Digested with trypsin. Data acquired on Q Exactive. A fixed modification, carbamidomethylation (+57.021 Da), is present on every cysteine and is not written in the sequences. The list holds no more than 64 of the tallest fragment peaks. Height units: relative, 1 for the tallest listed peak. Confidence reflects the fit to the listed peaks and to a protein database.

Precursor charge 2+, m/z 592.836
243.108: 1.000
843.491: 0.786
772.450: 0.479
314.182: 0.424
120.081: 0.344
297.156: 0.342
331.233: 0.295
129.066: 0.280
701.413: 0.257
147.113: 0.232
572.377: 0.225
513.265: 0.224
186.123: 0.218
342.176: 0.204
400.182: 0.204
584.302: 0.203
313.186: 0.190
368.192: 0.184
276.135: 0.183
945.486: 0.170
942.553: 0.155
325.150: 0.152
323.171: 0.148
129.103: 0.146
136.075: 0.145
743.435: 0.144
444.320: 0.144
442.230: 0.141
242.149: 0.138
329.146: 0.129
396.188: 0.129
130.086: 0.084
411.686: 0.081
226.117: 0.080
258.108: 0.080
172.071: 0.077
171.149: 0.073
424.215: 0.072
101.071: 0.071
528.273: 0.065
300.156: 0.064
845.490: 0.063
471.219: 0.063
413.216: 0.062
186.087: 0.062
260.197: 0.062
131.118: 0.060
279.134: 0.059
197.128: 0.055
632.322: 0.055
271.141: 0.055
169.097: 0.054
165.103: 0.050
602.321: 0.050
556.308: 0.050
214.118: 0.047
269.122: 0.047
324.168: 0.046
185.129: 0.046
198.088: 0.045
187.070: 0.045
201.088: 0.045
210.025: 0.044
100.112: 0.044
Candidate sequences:
* AGNVAAEGAIALK, high
* AGNVAAEGAIAIK, very low
The sequence fits with Ile and with Leu.
PTMs: none | Calculated monoisotopic mass: 1183.6561 Da | Cleavages seen: 10 of 12 | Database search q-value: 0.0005 | Neutral mass: 1183.657 Da | Residues whose order the peaks leave open: A1-G2, G8-A9
Matched peaks for the first candidate:
a_2: 101.07
b_2: 129.07
y_1-H2O: 129.10
y_1-NH3: 130.09
y_1: 147.11
internal GN: 172.07
internal AI: 185.13
internal NV-CO: 186.12
internal EG: 187.07
internal AE: 201.09
internal NV: 214.12
internal VAA: 242.15
b_3: 243.11
internal AEG: 258.11
y_2: 260.20
internal GNV: 271.14
internal GAIA: 313.19
a_4: 314.18
b_4-H2O: 324.17
b_4-NH3: 325.15
internal AAEG: 329.15
y_3: 331.23
b_4: 342.18
b_5-NH3: 396.19
b_5: 413.22
y_4: 444.32
y_6: 572.38
y_7: 701.41
y_8: 772.45
y_9: 843.49
y_10: 942.55